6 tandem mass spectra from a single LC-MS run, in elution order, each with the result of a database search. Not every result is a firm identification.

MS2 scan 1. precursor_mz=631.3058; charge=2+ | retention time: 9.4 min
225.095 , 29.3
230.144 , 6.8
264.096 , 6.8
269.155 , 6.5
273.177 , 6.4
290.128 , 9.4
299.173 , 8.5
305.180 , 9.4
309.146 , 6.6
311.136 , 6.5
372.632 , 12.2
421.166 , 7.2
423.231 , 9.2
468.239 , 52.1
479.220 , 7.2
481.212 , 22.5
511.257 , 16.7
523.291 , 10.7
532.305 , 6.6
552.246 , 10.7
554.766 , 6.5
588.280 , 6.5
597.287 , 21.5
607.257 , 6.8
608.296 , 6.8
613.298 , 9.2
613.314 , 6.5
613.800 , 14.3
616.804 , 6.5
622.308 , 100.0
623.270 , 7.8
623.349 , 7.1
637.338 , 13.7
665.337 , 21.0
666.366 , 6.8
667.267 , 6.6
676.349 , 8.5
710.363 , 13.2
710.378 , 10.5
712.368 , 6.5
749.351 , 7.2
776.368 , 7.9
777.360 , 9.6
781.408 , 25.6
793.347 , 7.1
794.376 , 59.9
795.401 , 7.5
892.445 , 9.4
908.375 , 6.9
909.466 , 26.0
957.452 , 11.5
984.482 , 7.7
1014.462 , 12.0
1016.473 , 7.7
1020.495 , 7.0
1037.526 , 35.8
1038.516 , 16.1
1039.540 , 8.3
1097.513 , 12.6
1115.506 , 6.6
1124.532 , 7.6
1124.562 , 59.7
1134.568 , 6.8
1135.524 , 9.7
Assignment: HSQQALEYGTK
Certainty: confident
Close rivals: none
Neutral mass: 1260.597 Da | Order not shown by the fragments: none
Interpreted peaks: {"b2": 225.095, "y3": 305.180, "y4": 468.239, "b8++": 479.220, "b4": 481.212, "b5": 552.246, "y5": 597.287, "prec-H2O++": 622.308, "a6": 637.338, "b6": 665.337, "y6": 710.378, "b7-H2O": 776.368, "b7-NH3": 777.360, "y7": 781.408, "b7": 794.376, "y8-NH3": 892.445, "y8": 909.466, "b8": 957.452, "b9": 1014.462, "y9-NH3": 1020.495, "y9": 1037.526, "b10-H2O": 1097.513, "b10": 1115.506, "y10": 1124.562}

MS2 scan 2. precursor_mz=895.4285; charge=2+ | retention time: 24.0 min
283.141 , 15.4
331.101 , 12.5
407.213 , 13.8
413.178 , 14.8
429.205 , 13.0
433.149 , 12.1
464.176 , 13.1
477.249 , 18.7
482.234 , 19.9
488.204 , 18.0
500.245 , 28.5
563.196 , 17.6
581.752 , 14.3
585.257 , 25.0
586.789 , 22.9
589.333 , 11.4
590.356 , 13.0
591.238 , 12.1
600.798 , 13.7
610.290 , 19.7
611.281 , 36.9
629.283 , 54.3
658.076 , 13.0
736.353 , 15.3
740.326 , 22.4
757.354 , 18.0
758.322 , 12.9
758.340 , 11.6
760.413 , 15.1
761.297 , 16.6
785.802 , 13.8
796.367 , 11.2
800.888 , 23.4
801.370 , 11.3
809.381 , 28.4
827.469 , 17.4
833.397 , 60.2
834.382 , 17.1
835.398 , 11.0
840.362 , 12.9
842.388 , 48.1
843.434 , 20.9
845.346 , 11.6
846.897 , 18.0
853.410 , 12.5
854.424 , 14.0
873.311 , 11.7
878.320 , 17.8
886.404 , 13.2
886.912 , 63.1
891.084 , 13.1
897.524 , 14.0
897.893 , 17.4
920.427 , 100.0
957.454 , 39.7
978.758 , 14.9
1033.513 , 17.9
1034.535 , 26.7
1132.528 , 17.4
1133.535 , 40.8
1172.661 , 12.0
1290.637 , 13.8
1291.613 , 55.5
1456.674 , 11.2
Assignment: ATQQAEQLSN[Deamidated]ELATER
Certainty: probable
Close rivals: none
Neutral mass: 1788.842 Da | Order not shown by the fragments: A1-T2, N10-E11, L12-R16
Interpreted peaks: {"b3-H2O": 283.141, "b4": 429.205, "b5-H2O": 482.234, "b5": 500.245, "y5": 589.333, "b6-H2O": 611.281, "b6": 629.283, "y13-H2O++": 736.353, "b7-NH3": 740.326, "b7": 757.354, "y14-NH3++": 800.888, "y14++": 809.381, "y7": 833.397, "b8-NH3": 853.410, "prec-NH3++": 886.912, "y8": 920.427, "b9": 957.454, "y9": 1033.513, "y11": 1290.637}

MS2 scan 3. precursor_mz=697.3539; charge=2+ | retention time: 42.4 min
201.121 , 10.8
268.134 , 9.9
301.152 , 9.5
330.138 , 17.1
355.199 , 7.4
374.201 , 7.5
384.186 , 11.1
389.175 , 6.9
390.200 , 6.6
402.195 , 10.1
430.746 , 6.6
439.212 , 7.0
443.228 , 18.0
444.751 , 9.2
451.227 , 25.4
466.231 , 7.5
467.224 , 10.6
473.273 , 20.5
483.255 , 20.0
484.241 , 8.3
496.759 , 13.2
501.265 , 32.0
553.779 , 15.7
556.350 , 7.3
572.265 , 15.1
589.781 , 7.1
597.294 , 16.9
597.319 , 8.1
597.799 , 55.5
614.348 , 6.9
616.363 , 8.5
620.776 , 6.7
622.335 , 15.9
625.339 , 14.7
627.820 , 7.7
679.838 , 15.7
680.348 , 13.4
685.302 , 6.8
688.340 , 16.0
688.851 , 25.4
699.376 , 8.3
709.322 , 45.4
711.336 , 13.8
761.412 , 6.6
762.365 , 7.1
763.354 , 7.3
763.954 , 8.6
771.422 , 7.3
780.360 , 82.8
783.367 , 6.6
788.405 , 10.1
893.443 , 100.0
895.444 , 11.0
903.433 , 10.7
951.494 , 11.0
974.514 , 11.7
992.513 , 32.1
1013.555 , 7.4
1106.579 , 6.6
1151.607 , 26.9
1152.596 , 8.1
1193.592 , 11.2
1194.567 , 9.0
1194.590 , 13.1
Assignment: SLSNVIAHEISHS
Certainty: confident
Close rivals: none
Neutral mass: 1392.693 Da | Order not shown by the fragments: S1-L2, H12-S13
Interpreted peaks: {"b2": 201.121, "internal-SNV": 301.152, "y3": 330.138, "a4": 374.201, "b4-H2O": 384.186, "b4": 402.195, "y4": 443.228, "internal-IAHE": 451.227, "internal-HEIS": 467.224, "a5": 473.273, "b5-H2O": 483.255, "b5-NH3": 484.241, "y9++": 496.759, "b5": 501.265, "y10++": 553.779, "y5": 572.265, "y11++": 597.294, "b6-NH3": 597.319, "b6": 614.348, "prec-H2O++": 688.340, "prec-NH3++": 688.851, "y6": 709.322, "y7": 780.360, "y8": 893.443, "b9": 951.494, "y9-H2O": 974.514, "y9": 992.513, "b11": 1151.607, "y11": 1193.592, "y11 M+1": 1194.590}

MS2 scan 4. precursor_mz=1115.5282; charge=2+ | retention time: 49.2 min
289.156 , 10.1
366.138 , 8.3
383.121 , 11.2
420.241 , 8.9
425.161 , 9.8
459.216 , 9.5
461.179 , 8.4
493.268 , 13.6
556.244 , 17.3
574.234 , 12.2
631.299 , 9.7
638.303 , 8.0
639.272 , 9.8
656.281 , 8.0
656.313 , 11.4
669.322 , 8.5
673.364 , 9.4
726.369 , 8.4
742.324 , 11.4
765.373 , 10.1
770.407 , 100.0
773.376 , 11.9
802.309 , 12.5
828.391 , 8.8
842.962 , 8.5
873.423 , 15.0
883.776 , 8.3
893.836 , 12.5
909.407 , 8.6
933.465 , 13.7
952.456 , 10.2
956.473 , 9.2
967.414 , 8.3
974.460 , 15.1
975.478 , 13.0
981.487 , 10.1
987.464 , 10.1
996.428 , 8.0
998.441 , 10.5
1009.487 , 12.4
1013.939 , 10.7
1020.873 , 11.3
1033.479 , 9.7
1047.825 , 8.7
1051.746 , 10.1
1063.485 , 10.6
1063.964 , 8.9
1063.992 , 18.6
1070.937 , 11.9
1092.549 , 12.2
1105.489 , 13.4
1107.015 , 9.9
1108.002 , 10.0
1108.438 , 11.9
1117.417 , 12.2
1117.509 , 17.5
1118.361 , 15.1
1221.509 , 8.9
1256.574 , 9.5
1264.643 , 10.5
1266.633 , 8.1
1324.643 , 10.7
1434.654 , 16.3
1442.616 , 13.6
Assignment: SVEGNSVSITC[Carbamidomethyl]YYPPTSVNR
Certainty: probable
Close rivals: none
Neutral mass: 2229.042 Da | Order not shown by the fragments: S1-S6, V7-I9, C11-Y12, P15-V18, N19-R20
Interpreted peaks: {"y2": 289.156, "internal-YPPT": 459.216, "b6-H2O": 556.244, "b6": 574.234, "b7-NH3": 656.281, "y6": 673.364, "b8-H2O": 742.324, "y7": 770.407, "b9": 873.423, "y8": 933.465, "b10-H2O": 956.473, "b10": 974.460, "y18-NH3++": 1013.939, "y19-NH3++": 1063.485, "y19-NH3++ M+1": 1063.992, "prec-NH3++": 1107.015, "y10": 1256.574, "b13-H2O": 1442.616}

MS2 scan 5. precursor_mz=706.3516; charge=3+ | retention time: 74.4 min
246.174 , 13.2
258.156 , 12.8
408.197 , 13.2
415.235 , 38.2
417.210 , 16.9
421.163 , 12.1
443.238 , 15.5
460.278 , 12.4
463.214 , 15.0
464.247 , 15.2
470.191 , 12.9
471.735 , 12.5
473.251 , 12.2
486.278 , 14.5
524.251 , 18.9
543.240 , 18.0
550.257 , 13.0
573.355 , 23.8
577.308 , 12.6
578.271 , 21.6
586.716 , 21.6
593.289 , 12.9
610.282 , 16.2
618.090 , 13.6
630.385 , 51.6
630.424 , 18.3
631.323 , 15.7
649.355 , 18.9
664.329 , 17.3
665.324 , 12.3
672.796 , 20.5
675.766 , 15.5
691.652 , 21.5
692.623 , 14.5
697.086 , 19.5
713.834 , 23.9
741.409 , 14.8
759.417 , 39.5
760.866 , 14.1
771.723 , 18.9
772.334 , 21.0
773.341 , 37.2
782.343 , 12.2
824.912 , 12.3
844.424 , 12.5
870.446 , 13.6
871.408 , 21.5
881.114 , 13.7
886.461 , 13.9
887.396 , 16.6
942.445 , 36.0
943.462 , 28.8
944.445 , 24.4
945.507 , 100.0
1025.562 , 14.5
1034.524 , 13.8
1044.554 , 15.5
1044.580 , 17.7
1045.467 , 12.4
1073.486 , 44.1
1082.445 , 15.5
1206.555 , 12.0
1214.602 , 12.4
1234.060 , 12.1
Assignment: YMHSGPVVAMVWEGLN[Deamidated]VVK
Certainty: probable
Close rivals: none
Neutral mass: 2116.033 Da | Order not shown by the fragments: Y1-V7, N16-K19
Interpreted peaks: {"y4": 460.278, "y8-H2O++": 464.247, "b9++": 471.735, "y8++": 473.251, "y5": 573.355, "y6": 630.385, "y7-H2O": 741.409, "y7": 759.417, "b7": 772.334, "b8": 871.408, "b9": 942.445, "y8": 945.507, "y9": 1044.580, "b10": 1073.486}

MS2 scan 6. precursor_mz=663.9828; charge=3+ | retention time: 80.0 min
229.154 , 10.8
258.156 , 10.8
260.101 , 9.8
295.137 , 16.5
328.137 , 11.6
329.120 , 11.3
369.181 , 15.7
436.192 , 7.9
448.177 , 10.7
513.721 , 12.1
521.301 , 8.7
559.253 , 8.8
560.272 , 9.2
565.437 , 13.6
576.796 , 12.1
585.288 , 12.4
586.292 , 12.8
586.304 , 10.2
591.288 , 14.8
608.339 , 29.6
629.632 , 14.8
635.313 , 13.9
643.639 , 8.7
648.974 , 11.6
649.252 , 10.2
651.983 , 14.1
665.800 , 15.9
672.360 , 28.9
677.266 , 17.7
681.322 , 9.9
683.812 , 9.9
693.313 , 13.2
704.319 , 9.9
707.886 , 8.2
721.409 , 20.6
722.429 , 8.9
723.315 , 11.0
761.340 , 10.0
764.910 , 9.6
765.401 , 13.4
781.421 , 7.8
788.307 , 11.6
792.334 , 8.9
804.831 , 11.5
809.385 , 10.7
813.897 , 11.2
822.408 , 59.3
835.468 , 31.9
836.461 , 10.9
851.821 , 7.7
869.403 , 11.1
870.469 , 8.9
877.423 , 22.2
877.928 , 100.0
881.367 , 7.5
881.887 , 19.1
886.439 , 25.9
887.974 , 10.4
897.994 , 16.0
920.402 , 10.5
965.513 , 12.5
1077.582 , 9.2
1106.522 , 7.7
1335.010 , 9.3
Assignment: SMQNWHQ[Deamidated]LENLSNFIK
Certainty: likely
Close rivals: SMQN[Deamidated]WHQLENLSNFIK [unlikely]
The peaks do not settle the modification site.
Neutral mass: 1988.927 Da
Interpreted peaks for the first candidate: {"b7-H2O++": 448.177, "b8++": 513.721, "y4": 521.301, "y5": 608.339, "y11++": 672.360, "y12++": 765.401, "b13++": 792.334, "y13-NH3++": 813.897, "y13++": 822.408, "y7": 835.468, "y14-H2O++": 877.423, "y14-NH3++": 877.928, "y14++": 886.439, "y9": 1077.582}

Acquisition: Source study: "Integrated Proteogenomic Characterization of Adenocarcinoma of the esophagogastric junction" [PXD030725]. Sample organism: Homo sapiens. Conditions of this sample: material: esophagogastric junction tissue. Protein digestion was performed with trypsin. These spectra were measured on autoflex.